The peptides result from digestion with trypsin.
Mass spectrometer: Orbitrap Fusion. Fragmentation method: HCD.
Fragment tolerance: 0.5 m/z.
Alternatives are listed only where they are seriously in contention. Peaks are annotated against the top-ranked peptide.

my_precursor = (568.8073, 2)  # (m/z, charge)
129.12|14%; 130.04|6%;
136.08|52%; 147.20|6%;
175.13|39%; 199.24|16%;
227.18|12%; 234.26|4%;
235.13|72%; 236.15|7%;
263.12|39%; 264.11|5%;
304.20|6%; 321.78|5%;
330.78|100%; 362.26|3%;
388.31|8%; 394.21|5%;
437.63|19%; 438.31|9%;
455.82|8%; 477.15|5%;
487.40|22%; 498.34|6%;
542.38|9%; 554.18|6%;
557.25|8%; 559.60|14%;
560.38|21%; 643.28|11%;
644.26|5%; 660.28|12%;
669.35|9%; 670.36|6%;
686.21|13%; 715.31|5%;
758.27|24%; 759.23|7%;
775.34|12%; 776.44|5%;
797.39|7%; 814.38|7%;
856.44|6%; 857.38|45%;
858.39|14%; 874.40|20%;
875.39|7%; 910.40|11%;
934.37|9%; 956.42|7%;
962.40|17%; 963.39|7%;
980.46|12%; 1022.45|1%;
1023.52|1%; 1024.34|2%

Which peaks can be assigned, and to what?
- y_1 +R, 175.13
- y_2 +E, 304.20
- y_5 +SLR, 660.28
- y_5^2, 330.78
- y_6 +D, 775.34
- y_6^2, 388.31
- y_7 +V, 874.40
- y_7^2, 437.63
- y_8^2 +V, 487.40
- b_2 +YV, 263.12
- b_3 +V, 362.26
- b_4 +D, 477.15
- b_8, 962.40
- y_5-NH3, 643.28
- y_6-NH3, 758.27
- y_7-H2O, 856.44
- y_7-NH3, 857.38
- y_8-NH3, 956.42
- a_2, 235.13
- prec-H2O^2, 559.60
- y_5-NH3 M+1, 644.26
- y_6-NH3 M+1, 759.23
- y_6 M+1, 776.44
- y_7-NH3 M+1, 858.39
- y_7 M+1, 875.39
- b_8 M+1, 963.39

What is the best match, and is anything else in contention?
  YVVDSLRER (prob. 99%)

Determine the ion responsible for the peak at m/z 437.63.
The m/z 437.63 peak is y_7^2, meaning the last 7 residues (VDSLRER), charge 2+.

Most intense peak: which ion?
The m/z 330.78 peak is y_5^2, meaning the last 5 residues (SLRER), charge 2+.

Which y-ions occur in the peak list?
y1, y2, y5, y6, y7 and y8.